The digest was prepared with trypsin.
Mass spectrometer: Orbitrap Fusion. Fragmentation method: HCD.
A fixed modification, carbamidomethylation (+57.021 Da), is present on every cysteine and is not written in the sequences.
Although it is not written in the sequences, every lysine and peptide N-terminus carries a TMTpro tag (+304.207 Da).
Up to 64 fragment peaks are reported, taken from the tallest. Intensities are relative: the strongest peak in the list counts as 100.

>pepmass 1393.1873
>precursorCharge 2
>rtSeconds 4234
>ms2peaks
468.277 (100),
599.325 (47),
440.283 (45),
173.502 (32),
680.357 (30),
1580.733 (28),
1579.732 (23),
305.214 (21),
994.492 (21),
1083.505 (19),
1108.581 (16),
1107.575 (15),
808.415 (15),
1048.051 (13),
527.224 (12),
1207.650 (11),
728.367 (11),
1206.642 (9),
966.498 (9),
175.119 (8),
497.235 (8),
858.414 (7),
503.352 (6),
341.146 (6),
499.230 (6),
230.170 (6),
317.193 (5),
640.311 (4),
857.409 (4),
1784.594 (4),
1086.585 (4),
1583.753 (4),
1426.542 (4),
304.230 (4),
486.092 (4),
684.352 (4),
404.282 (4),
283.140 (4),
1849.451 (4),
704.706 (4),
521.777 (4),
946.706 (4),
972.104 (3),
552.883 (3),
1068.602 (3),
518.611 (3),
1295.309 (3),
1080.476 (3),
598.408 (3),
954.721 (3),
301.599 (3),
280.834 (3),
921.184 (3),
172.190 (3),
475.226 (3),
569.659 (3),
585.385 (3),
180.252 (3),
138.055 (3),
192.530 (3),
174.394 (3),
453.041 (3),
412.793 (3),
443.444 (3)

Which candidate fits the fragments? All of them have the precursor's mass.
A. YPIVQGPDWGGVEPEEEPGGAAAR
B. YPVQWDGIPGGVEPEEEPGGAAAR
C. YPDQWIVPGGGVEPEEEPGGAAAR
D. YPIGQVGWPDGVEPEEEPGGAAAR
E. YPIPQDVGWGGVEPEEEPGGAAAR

YPDQWIVPGGGVEPEEEPGGAAAR, labeled C.

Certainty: 0.99
Identified fragments:
y1: 175.12
y3: 317.19
y7: 599.33
y8: 728.37
y9: 857.41
y11: 1083.51
y17: 1579.73
b1: 468.28
b3: 680.36
b4: 808.42
b5: 994.49
b6: 1107.58
b7: 1206.64
a1: 440.28
a5: 966.50
PGGA internal: 283.14
PDQ internal: 341.15
PGGGVE internal: 497.24
PDQW internal: 527.22
PDQWI internal: 640.31
tag ion: 305.21
b6 13C: 1108.58
b7 13C: 1207.65
y17 13C: 1580.73